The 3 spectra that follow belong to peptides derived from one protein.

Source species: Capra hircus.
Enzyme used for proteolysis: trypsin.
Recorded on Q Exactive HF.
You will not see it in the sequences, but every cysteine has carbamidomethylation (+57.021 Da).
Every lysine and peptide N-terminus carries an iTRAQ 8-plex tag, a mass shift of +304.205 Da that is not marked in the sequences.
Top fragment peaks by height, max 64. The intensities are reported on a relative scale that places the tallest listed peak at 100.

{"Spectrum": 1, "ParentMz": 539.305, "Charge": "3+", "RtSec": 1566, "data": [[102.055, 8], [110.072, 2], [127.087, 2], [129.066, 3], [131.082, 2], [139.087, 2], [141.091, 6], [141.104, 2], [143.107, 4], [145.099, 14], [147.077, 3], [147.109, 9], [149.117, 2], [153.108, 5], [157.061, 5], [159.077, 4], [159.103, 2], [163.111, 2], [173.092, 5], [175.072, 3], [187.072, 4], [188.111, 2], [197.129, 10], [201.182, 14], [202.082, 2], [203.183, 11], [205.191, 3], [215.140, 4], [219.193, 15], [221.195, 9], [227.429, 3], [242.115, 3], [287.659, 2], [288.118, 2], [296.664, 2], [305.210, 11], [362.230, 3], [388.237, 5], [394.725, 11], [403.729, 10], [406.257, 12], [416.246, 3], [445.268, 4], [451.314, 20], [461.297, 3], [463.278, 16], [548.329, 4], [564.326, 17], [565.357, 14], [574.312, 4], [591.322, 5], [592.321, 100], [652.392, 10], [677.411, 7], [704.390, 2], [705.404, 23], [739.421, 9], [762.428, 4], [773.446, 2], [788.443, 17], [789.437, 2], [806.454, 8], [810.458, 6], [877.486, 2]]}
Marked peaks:
451.314 y(1) +K
565.357 y(2) +N
652.392 y(3) +S
739.421 y(4) +S
810.458 y(5) +A
406.257 b(1) +T
463.278 b(2) +G
592.321 b(3) +E
705.404 b(4) +I
806.454 b(5) +T
877.486 b(6) +A
548.329 y(2)-NH3
445.268 b(2)-H2O
574.312 b(3)-H2O
788.443 b(5)-H2O
564.326 a(3)
677.411 a(4)
131.082 int(AS-CO)
147.077 int(SS-CO)
157.061 int(SS-H2O)
159.077 int(AS)
173.092 int(TA)
175.072 int(SS)
187.072 int(GE)
197.129 int(IT-H2O)
202.082 int(SN)
215.140 int(IT)
102.055 Imm-E
305.210 whole tag
Best hit: TGEITASSNK
Assignment confidence: 99%
Other possibilities: none close

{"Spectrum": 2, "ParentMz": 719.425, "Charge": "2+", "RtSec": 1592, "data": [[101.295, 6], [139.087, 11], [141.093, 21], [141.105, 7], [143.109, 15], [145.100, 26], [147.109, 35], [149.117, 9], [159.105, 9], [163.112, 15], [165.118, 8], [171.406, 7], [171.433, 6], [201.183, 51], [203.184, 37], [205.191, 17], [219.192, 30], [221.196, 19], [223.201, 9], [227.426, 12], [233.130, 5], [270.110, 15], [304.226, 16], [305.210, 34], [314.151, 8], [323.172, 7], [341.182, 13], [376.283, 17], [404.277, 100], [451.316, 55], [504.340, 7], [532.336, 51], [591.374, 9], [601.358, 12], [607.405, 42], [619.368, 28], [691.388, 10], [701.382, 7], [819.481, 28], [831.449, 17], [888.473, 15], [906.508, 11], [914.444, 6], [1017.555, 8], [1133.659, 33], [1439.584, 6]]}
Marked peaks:
451.316 y(1) +K
607.405 y(3) +GV
819.481 y(5) +PD
906.508 y(6) +S
404.277 b(1) +V
532.336 b(2) +Q
619.368 b(3) +S
831.449 b(5) +PD
888.473 b(6) +G
1017.555 y(7)-NH3
601.358 b(3)-H2O
376.283 a(1)
504.340 a(2)
591.374 a(3)
305.210 whole tag
Best hit: VQSPDGVK
Assignment confidence: 99%
Other possibilities: none close

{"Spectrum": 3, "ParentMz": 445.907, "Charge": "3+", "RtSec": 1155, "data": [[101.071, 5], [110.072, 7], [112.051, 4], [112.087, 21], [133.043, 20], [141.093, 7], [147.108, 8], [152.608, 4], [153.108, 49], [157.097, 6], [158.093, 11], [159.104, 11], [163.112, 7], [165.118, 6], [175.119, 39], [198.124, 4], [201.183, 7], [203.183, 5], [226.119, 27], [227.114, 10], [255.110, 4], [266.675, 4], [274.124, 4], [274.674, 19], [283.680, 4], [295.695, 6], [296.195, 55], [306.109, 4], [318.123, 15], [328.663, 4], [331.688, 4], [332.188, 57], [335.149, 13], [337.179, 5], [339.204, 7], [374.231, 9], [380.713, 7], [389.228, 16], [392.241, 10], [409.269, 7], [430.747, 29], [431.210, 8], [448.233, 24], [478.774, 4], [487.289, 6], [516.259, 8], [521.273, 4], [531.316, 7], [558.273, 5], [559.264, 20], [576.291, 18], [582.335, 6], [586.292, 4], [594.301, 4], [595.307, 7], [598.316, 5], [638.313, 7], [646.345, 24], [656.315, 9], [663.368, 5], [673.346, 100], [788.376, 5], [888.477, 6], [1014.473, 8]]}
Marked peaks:
175.119 y(1) +R
335.149 y(2) +C
448.233 y(3) +L
576.291 y(4) +Q
673.346 y(5) +P
337.179 y(5)++
788.376 y(6) +D
392.241 b(1) +S
274.674 b(2)++ +R
663.368 b(3) +D
332.188 b(3)++
380.713 b(4)++ +P
888.477 b(5) +Q
158.093 y(1)-NH3
318.123 y(2)-NH3
431.210 y(3)-NH3
559.264 y(4)-NH3
656.315 y(5)-NH3
328.663 y(5)-NH3++
531.316 b(2)-NH3
646.345 b(3)-NH3
198.124 int(PQ-CO)
226.119 int(PQ)
274.124 int(LC)
339.204 int(PQL)
101.071 Imm-Q
112.087 Imm-R-NH3
133.043 Imm-C(cam)
Best hit: SRDPQLCR
Assignment confidence: 99%
Other possibilities: none close

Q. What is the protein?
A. Nuclear protein localization protein 4 homolog (NPLOC4, A0A8C2S5G0).

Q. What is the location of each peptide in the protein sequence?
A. VQSPDGVK (39-46), TGEITASSNK (83-92), SRDPQLCR (154-161).

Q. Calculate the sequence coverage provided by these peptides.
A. Coverage by residue: 26 of 638 (4%).